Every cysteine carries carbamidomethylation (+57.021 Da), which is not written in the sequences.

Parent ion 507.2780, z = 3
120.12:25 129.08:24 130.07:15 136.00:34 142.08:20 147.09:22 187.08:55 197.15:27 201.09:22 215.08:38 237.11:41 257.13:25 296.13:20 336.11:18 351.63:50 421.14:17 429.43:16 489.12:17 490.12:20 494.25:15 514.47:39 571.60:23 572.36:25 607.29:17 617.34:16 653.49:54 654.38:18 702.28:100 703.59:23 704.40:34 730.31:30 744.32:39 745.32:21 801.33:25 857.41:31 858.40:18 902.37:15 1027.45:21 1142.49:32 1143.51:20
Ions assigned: y1 at 147.09 | y4 at 494.25 | y5 at 607.29 | y6 at 744.32 | y7 at 857.41 | y7^2 at 429.43 | y9 at 1027.45 | y9^2 at 514.47 | y10 at 1142.49 | y10^2 at 571.60 | y11^2 at 653.49 | b2 at 215.08 | y1-18 at 129.08 | b2-18 at 197.15 | a2 at 187.08 | Imm-F at 120.12 | Imm-Y at 136.00 | y6+i at 745.32 | y7+i at 858.40 | y10+i at 1143.51
Sequence: ITYDGLLHIEAFK
P(correct): 0.99
Runners-up: nothing close
Formula: C72H110N16O20
Bond coverage: 8 of 12
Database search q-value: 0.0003
Measured neutral mass: 1518.812 Da
Residues whose order the peaks leave open: I1-T2, G5-L6, E10-F12

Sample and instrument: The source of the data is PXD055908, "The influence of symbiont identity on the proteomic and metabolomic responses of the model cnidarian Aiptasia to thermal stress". Derived from Exaiptasia diaphana. Conditions of this sample: material: host tissue fraction (symbionts removed). Digestion was done with trypsin. Acquired on Orbitrap Fusion Lumos with HCD. Fragment tolerance: 0.5 m/z.